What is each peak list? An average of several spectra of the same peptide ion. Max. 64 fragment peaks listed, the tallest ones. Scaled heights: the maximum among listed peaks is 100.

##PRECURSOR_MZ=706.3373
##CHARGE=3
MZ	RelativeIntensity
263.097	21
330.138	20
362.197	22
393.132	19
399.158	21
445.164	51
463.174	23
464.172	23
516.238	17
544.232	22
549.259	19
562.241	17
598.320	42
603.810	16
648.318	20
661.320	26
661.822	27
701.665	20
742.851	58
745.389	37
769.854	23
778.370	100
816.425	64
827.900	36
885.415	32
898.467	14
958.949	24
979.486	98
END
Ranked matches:
- EAFDVAYDNIYAFHVSQK (99%)
PTMs: none | Elemental formula: C98H137N23O30 | Bond coverage: 12 of 17
Fragment annotation: 263.10 [int FD], 330.14 [b3-H2O+], 362.20 [y3+], 393.13 [int YDN], 445.16 [b4-H2O+], 463.17 [b4+], 464.17 [int AYDN], 544.23 [b5-H2O+], 562.24 [b5+], 598.32 [y5+], 603.81 [y10++], 661.32 [y11++], 661.82 [y11++ isotope], 742.85 [y12++], 745.39 [y6+], 769.85 [y13-NH3++], 778.37 [y13++], 816.43 [y7+], 827.90 [y14++], 885.42 [y15++], 958.95 [y16++], 979.49 [y8+]

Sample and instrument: The analysed material came from Zea mays. Precursors were fragmented using CID.